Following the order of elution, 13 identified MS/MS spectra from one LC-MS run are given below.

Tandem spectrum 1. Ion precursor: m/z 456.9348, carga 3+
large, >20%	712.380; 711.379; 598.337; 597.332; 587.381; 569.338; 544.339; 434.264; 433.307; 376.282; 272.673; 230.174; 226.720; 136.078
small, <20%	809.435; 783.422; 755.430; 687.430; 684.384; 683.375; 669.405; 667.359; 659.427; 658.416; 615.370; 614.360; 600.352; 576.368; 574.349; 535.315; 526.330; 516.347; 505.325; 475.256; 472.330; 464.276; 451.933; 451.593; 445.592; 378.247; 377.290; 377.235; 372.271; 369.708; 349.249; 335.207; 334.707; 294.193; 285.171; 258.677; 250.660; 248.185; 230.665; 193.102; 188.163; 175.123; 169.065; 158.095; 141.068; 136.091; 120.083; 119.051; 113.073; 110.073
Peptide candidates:
1. [TMT6plex]-FGYNAAT[Dehydrated]GK[TMT6plex] (90%)
Calculated monoisotopic mass: 1367.7603 Da; Mass error: +16.2 ppm; Bond coverage: 8 of 8; Neutral mass: 1367.783 Da
Annotation: 113.07 (int. T[Dehydrated]G-CO), 120.08 (imm. F), 136.08 (imm. Y), 141.07 (int. T[Dehydrated]G), 230.17 (cleaved tag), 258.68 (y3++), 294.19 (y4++), 349.25 (a1), 376.28 (y1), 377.24 (b1), 377.29 (y1 M+1), 433.31 (y2), 434.26 (b2), 516.35 (y3), 569.34 (a3), 587.38 (y4), 597.33 (b3), 658.42 (y5), 683.38 (a4), 711.38 (b4), 755.43 (y6-NH3)

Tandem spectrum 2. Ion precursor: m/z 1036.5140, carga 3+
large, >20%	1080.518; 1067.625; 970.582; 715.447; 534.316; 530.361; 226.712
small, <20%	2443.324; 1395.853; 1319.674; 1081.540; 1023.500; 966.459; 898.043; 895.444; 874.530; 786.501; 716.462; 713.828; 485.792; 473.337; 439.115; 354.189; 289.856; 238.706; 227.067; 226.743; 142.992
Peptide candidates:
1. [TMT6plex]-MYQGGEAGGPAAGGM[Oxidation]DEDVPPSAGGAGPK[TMT6plex] picked at isotope +2 (90%)
Calculated monoisotopic mass: 3104.4585 Da; Bond coverage: 11 of 28; Neutral mass: 3106.520 Da (M+2 peak)
Annotation: 354.19 (int. PAAGG), 473.34 (y2), 485.79 (y9++), 530.36 (y3), 534.32 (y10++), 715.45 (y6), 716.46 (y6 M+1), 786.50 (y7), 895.44 (b6), 966.46 (b7), 970.58 (y9), 1023.50 (b8), 1067.63 (y10), 1080.52 (b9), 1319.67 (b12)

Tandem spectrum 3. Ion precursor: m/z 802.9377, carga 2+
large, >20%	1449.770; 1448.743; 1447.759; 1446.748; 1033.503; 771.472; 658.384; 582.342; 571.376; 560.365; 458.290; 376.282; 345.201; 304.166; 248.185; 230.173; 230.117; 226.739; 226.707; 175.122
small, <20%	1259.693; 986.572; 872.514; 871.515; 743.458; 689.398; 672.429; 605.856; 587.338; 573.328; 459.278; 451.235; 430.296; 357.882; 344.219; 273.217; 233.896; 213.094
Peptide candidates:
1. [TMT6plex]-DLITAQNLSDER picked at isotope +1 (99%)
Calculated monoisotopic mass: 1602.8416 Da; Bond coverage: 8 of 11; Neutral mass: 1603.861 Da (M+1 peak)
Annotation: 175.12 (y1), 230.17 (cleaved tag), 304.17 (y2), 345.20 (b1), 430.30 (a2), 458.29 (b2), 571.38 (b3), 672.43 (b4), 743.46 (b5), 871.52 (b6), 872.51 (b6 M+1), 1033.50 (y9), 1259.69 (y11)

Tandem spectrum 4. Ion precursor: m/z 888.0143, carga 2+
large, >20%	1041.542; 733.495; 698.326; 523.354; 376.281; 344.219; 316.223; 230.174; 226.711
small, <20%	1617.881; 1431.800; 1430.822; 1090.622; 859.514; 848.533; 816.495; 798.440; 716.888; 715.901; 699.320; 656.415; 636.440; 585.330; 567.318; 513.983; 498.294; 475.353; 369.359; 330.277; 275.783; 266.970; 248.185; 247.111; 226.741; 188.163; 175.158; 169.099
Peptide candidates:
1. [TMT6plex]-NPGSVNQDPIFK[TMT6plex] picked at isotope +1 (99%)
Calculated monoisotopic mass: 1772.9827 Da; Bond coverage: 10 of 11; Neutral mass: 1774.014 Da (M+1 peak)
Annotation: 230.17 (cleaved tag), 316.22 (a1), 344.22 (b1), 376.28 (y1), 498.29 (b3), 523.35 (y2), 567.32 (b4-H2O), 585.33 (b4), 636.44 (y3), 715.90 (y11++), 733.50 (y4), 798.44 (b6), 848.53 (y5), 1041.54 (b8), 1090.62 (y7), 1430.82 (y11)

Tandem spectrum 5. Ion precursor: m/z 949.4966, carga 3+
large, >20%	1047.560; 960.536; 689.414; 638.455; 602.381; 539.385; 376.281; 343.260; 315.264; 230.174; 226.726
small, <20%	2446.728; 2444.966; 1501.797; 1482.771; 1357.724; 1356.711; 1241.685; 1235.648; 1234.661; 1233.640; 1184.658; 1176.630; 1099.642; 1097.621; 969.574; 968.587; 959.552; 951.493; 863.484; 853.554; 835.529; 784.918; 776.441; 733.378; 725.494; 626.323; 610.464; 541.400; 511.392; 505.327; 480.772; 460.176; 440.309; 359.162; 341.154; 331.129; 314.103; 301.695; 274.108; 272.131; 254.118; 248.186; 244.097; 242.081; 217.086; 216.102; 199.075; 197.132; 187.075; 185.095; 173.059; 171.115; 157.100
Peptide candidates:
1. [TMT6plex]-IPVVSQDESGN[Deamidated]GSLGESPSSSPEK[TMT6plex] (90%)
Calculated monoisotopic mass: 2845.4235 Da; Mass error: +15.6 ppm; Bond coverage: 21 of 23; Neutral mass: 2845.468 Da
Annotation: 157.10 (int. SP-CO), 171.12 (int. LG), 173.06 (int. GN[Deamidated]), 185.10 (int. SP), 187.08 (int. GE), 197.13 (int. PV), 199.08 (int. ES-H2O), 216.10 (int. SQ), 217.09 (int. ES), 230.17 (cleaved tag), 244.10 (int. QD), 254.12 (int. SPS-H2O), 272.13 (int. SPS), 274.11 (int. ESG), 301.70 (y3++), 315.26 (a1), 331.13 (int. SQD), 343.26 (b1), 359.16 (int. SPSS), 376.28 (y1), 440.31 (b2), 460.18 (int. SQDE), 480.77 (y7++), 505.33 (y2), 511.39 (a3), 539.39 (b3), 602.38 (y3), 610.46 (a4), 626.32 (int. PVVSQD), 638.46 (b4), 689.41 (y4), 725.49 (b5), 776.44 (y5), 835.53 (b6-H2O), 853.55 (b6), 863.48 (y6), 960.54 (y7), 968.59 (b7), 969.57 (b7 M+1), 1047.56 (y8), 1097.62 (b8), 1176.63 (y9), 1184.66 (b9), 1233.64 (y10), 1234.66 (y10 M+1), 1235.65 (y10 M+2), 1241.69 (b10), 1356.71 (b11), 1357.72 (b11 M+1), 1482.77 (b13-H2O)

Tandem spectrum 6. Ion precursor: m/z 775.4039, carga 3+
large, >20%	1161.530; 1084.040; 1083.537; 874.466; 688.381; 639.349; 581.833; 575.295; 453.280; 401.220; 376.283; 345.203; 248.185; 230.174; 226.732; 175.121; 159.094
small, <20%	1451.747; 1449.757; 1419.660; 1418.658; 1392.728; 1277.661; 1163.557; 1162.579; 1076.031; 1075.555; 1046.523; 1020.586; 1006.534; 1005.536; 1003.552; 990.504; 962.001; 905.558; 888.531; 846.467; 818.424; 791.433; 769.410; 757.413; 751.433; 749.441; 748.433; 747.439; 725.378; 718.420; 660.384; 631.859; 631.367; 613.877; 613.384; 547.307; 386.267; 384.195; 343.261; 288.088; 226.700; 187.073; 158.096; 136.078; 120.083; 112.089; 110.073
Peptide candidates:
1. [TMT6plex]-DTELWGDDAADFK[TMT6plex]PER picked at isotope +1 (99%)
Calculated monoisotopic mass: 2322.1534 Da; Bond coverage: 11 of 15; Neutral mass: 2323.190 Da (M+1 peak)
Annotation: 112.09 (imm. R-NH3), 120.08 (imm. F), 158.10 (y1-NH3), 159.09 (imm. W), 175.12 (y1), 187.07 (int. DA), 230.17 (cleaved tag), 288.09 (int. GDD), 345.20 (b1), 384.20 (y3-NH3), 401.22 (y3), 453.28 (y5++), 547.31 (a3), 575.30 (b3), 581.83 (y8++), 639.35 (y9++), 660.38 (a4), 688.38 (b4), 725.38 (y11++), 769.41 (precursor-NH3+++), 818.42 (y12++), 846.47 (a5), 874.47 (b5), 888.53 (y5-NH3), 905.56 (y5), 962.00 (b13++), 1003.55 (y6-NH3), 1020.59 (y6), 1046.52 (b7), 1161.53 (b8), 1392.73 (y10), 1418.66 (b11), 1419.66 (b11 M+1), 1449.76 (y11)

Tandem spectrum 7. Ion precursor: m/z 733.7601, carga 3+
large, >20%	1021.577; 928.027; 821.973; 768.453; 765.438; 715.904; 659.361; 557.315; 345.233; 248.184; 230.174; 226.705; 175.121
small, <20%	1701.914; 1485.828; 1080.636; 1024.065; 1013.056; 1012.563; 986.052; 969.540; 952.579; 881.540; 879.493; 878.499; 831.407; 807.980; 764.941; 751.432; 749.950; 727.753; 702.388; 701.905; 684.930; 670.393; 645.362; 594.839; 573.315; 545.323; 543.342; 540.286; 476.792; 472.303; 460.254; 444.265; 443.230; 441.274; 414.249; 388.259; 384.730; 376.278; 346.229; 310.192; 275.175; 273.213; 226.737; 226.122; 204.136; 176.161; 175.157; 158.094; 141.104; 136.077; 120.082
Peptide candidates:
1. [TMT6plex]-DVEEEK[TMT6plex]EIVLPN[Deamidated]GIR (98%)
Calculated monoisotopic mass: 2198.2200 Da; Mass error: +17.5 ppm; Bond coverage: 11 of 14; Neutral mass: 2198.258 Da
Annotation: 158.09 (y1-NH3), 175.12 (y1), 230.17 (cleaved tag), 345.23 (y3), 443.23 (y4-NH3), 444.27 (b2), 460.25 (y4), 540.29 (y5-NH3), 545.32 (a3), 557.32 (y5), 573.32 (b3), 594.84 (b6++), 659.36 (b7++), 670.39 (y6), 684.93 (y10++), 715.90 (b8++), 727.75 (precursor-H2O+++), 765.44 (b9++), 821.97 (b10++), 831.41 (b5), 878.50 (y13++), 928.03 (b12++), 1013.06 (b14++)

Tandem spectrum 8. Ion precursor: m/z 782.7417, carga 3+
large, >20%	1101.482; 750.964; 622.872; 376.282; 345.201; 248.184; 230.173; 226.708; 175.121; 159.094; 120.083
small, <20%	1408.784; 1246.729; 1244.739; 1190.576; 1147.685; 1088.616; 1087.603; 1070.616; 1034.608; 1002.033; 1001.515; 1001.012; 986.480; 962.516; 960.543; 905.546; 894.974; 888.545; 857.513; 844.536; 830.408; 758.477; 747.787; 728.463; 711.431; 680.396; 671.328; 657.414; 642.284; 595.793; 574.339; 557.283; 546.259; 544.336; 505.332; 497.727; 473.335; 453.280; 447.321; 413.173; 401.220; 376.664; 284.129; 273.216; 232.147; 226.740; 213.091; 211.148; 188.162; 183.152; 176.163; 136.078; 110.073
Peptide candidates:
1. [TMT6plex]-DPDNWEDPLEFK[TMT6plex]PER picked at isotope +1 (99%)
Calculated monoisotopic mass: 2344.1741 Da; Bond coverage: 11 of 14; Neutral mass: 2345.203 Da (M+1 peak)
Annotation: 120.08 (imm. F), 159.09 (imm. W), 175.12 (y1), 183.15 (int. PL-CO), 211.15 (int. PL), 213.09 (int. PD), 230.17 (cleaved tag), 345.20 (b1), 401.22 (y3), 453.28 (y5++), 557.28 (b3), 574.34 (y7++), 622.87 (y8++), 671.33 (b4), 680.40 (y9++), 758.48 (y4), 894.97 (y12++), 905.55 (y5), 1001.01 (y14++), 1001.52 (y14++ M+1), 1002.03 (y14++ M+2), 1034.61 (y6), 1101.48 (b7), 1147.69 (y7), 1244.74 (y8)

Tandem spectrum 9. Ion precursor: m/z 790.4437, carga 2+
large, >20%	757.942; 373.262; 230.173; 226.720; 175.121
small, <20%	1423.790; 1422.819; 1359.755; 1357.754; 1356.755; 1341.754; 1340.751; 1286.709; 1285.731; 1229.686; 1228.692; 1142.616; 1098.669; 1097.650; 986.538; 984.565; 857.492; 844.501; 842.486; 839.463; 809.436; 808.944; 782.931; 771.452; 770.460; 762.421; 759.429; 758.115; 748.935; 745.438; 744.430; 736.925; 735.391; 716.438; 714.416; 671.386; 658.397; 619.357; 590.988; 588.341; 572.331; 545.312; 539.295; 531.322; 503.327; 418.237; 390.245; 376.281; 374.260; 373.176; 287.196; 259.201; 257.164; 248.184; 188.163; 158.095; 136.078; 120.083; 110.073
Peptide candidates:
1. [TMT6plex]-GMIGM[Oxidation]VSIGDVVR picked at isotope +1 (99%)
Calculated monoisotopic mass: 1577.8472 Da; Bond coverage: 10 of 12; Neutral mass: 1578.873 Da (M+1 peak)
Annotation: 158.10 (y1-NH3), 175.12 (y1), 230.17 (cleaved tag), 257.16 (y2-NH3), 259.20 (a1), 287.20 (b1), 373.18 (int. SIGD), 373.26 (y3), 374.26 (y3 M+1), 390.25 (a2), 418.24 (b2), 503.33 (a3), 531.32 (b3), 545.31 (y5), 588.34 (b4), 658.40 (y6), 671.39 (b5-CH4SO), 735.39 (b5), 745.44 (y7), 757.94 (precursor-CH4SO++), 770.46 (b6-CH4SO), 771.45 (b6-CH4SO M+1), 844.50 (y8), 857.49 (b7-CH4SO), 984.57 (y10-CH4SO), 1097.65 (y11-CH4SO), 1098.67 (y11-CH4SO M+1), 1142.62 (b10-CH4SO), 1228.69 (y12-CH4SO), 1229.69 (y12-CH4SO M+1), 1340.75 (b12-CH4SO), 1341.75 (b12-CH4SO M+1)

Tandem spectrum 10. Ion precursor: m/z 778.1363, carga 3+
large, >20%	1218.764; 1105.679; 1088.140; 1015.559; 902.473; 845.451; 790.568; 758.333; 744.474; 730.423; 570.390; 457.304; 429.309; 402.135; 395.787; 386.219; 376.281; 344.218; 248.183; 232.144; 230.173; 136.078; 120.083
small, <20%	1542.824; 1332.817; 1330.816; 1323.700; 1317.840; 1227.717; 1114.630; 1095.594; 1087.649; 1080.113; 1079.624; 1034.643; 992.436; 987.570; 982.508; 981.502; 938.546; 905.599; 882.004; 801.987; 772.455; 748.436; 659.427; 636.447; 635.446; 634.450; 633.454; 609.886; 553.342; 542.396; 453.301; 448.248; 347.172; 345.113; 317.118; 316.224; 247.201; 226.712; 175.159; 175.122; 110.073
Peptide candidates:
1. [TMT6plex]-NLIC[Carbamidomethyl]N[Deamidated]GLVLAEDGK[TMT6plex]K[TMT6plex] (99%)
Calculated monoisotopic mass: 2331.3441 Da; Mass error: +18.4 ppm; Bond coverage: 13 of 14; Neutral mass: 2331.387 Da
Annotation: 230.17 (cleaved tag), 316.22 (a1), 344.22 (b1), 376.28 (y1), 395.79 (y3++), 429.31 (a2), 453.30 (y4++), 457.30 (b2), 542.40 (a3), 553.34 (y6++), 570.39 (b3), 609.89 (y7++), 659.43 (y8++), 730.42 (b4), 744.47 (y10++), 772.46 (precursor-NH3+++), 790.57 (y3), 801.99 (y11++), 845.45 (b5), 882.00 (y12++), 902.47 (b6), 905.60 (y4), 938.55 (y13++), 987.57 (a7), 1015.56 (b7), 1034.64 (y5), 1105.68 (y6), 1114.63 (b8), 1218.76 (y7), 1227.72 (b9), 1317.84 (y8), 1542.82 (b12)

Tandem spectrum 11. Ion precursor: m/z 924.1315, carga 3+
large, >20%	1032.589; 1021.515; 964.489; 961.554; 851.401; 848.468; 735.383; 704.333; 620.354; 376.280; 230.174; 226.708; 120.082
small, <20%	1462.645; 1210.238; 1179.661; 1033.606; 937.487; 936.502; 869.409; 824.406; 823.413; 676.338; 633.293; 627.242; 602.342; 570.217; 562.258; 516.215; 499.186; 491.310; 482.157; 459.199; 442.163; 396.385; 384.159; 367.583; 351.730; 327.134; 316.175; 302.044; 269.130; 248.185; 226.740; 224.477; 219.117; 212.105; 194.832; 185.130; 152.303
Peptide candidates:
1. [TMT6plex]-GC[Carbamidomethyl]DAAFIGPNDDQFAILDEDK[TMT6plex] picked at isotope +1 (85%)
2. [TMT6plex]-GC[Carbamidomethyl]DAAFIGPN[Deamidated]DDQFAILDEDK[TMT6plex] (10%)
Either deamidation, or the instrument picked a heavier isotope.
Calculated monoisotopic mass: 2768.3369 Da; Bond coverage: 14 of 20; Neutral mass: 2769.373 Da (M+1 peak)
Annotation, assuming the first: 120.08 (imm. F), 185.13 (int. AI), 212.11 (int. PN), 219.12 (int. AF), 230.17 (cleaved tag), 269.13 (int. GPN), 327.13 (int. PND), 376.28 (y1), 384.16 (int. GPND), 442.16 (int. PNDD), 491.31 (y2), 562.26 (b3), 570.22 (int. PNDDQ), 602.34 (y3-H2O), 620.35 (y3), 633.29 (b4), 676.34 (a5), 704.33 (b5), 735.38 (y4), 823.41 (a6), 824.41 (a6 M+1), 848.47 (y5), 851.40 (b6), 936.50 (a7), 961.55 (y6), 964.49 (b7), 1021.52 (b8), 1032.59 (y7), 1033.61 (y7 M+1), 1179.66 (y8)

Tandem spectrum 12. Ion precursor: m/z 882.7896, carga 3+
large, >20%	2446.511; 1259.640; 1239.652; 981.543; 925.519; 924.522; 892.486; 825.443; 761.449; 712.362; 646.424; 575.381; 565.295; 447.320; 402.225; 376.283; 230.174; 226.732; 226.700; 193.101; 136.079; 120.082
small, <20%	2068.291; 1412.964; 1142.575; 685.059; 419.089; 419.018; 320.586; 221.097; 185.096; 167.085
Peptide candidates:
1. [TMT6plex]-GDYFLVGYDFPSYMDAQAK[TMT6plex] picked at isotope +1 (99%)
Calculated monoisotopic mass: 2644.2925 Da; Bond coverage: 15 of 18; Neutral mass: 2645.347 Da (M+1 peak)
Annotation: 120.08 (imm. F), 136.08 (imm. Y), 167.09 (int. PS-H2O), 185.10 (int. PS), 193.10 (int. GY-CO), 221.10 (int. GY), 230.17 (cleaved tag), 376.28 (y1), 402.23 (b2), 447.32 (y2), 565.30 (b3), 575.38 (y3), 646.42 (y4), 712.36 (b4), 761.45 (y5), 825.44 (b5), 892.49 (y6), 924.52 (b6), 925.52 (b6 M+1), 981.54 (b7), 1142.58 (y8), 1239.65 (y9), 1259.64 (b9)

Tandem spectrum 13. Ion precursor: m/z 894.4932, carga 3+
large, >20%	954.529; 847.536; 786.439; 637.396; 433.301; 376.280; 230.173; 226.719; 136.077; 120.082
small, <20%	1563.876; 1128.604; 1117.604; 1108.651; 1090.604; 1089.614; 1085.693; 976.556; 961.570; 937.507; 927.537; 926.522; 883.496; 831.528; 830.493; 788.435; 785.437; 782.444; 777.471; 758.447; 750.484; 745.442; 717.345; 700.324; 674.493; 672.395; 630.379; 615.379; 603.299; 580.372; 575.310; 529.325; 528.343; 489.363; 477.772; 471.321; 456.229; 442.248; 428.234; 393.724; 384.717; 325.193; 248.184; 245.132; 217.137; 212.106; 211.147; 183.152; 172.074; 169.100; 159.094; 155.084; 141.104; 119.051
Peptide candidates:
1. [TMT6plex]-GLAGSGNPAYPGGPFFNPLGFGK[TMT6plex] picked at isotope +1 (99%)
Calculated monoisotopic mass: 2679.4215 Da; Bond coverage: 16 of 22; Neutral mass: 2680.458 Da (M+1 peak)
Annotation: 120.08 (imm. F), 136.08 (imm. Y), 141.10 (int. PA-CO), 155.08 (int. PG), 169.10 (int. PA), 172.07 (int. GN), 183.15 (int. PL-CO), 211.15 (int. PL), 212.11 (int. NP), 217.14 (int. PF-CO), 230.17 (cleaved tag), 245.13 (int. PF), 325.19 (int. NPL), 376.28 (y1), 433.30 (y2), 456.23 (int. PGGPF), 471.32 (b3), 528.34 (b4), 580.37 (y3), 603.30 (int. PFFNP), 615.38 (b5), 637.40 (y4), 672.40 (b6), 750.48 (y5), 758.45 (a7), 782.44 (y13++), 786.44 (b7), 830.49 (y6-NH3), 847.54 (y6), 883.50 (b8), 937.51 (b9-NH3), 954.53 (b9), 961.57 (y7), 1089.61 (a10), 1090.60 (a10 M+1), 1108.65 (y8), 1117.60 (b10), 1563.88 (y13)

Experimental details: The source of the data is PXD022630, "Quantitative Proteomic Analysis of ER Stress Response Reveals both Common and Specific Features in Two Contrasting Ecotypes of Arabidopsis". This one is from Arabidopsis thaliana. The sample: material: whole seedlings. Digested with trypsin. Run on Q Exactive, fragmented with HCD.